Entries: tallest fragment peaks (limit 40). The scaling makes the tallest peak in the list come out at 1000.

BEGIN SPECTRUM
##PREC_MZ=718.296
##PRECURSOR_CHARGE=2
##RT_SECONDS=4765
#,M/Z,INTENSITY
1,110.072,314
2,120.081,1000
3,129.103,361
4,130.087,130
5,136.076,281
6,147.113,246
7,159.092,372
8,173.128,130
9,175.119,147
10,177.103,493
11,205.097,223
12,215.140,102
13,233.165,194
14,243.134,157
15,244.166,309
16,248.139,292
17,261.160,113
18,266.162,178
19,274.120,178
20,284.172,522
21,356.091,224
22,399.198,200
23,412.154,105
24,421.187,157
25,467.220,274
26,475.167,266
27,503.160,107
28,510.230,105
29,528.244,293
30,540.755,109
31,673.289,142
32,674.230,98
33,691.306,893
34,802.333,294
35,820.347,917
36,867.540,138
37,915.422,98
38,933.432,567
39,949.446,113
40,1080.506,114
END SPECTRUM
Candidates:
* GFC[Trioxidation]FLEYEDHK 0.90
Modified residues: trioxidation on C3 | Elemental formula: C64H86N14O22S | Monoisotopic mass: 1434.5762 Da | Matched intensity: 82% | Measured neutral mass: 1434.577 Da | Order not shown by the fragments: G1-F2
Labelled peaks: 110.072 (H immonium), 120.081 (F immonium), 129.103 (y1-H2O), 130.087 (y1-NH3), 136.076 (Y immonium), 147.113 (y1), 177.103 (a2), 205.097 (b2), 215.140 (internal LE-CO), 233.165 (internal FL-CO), 243.134 (internal LE), 261.160 (internal FL), 266.162 (y2-H2O), 284.172 (y2), 356.091 (b3), 399.198 (y3), 412.154 (internal C[Trioxidation]FL), 467.220 (y7²⁺), 475.167 (a4), 503.160 (b4), 510.230 (y4-H2O), 528.244 (y4), 540.755 (y8²⁺), 673.289 (y5-H2O), 691.306 (y5), 802.333 (y6-H2O), 820.347 (y6), 915.422 (y7-H2O), 933.432 (y7), 1080.506 (y8)

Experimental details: This one is from Homo sapiens. Conditions of this sample: material: anti-Flag immunoprecipitate from whole-cell lysate; extract: Flag affinity pull-down, SDS-PAGE gel bands. Protein digestion was performed with trypsin. Instrument = Q Exactive HF; fragmentation = HCD.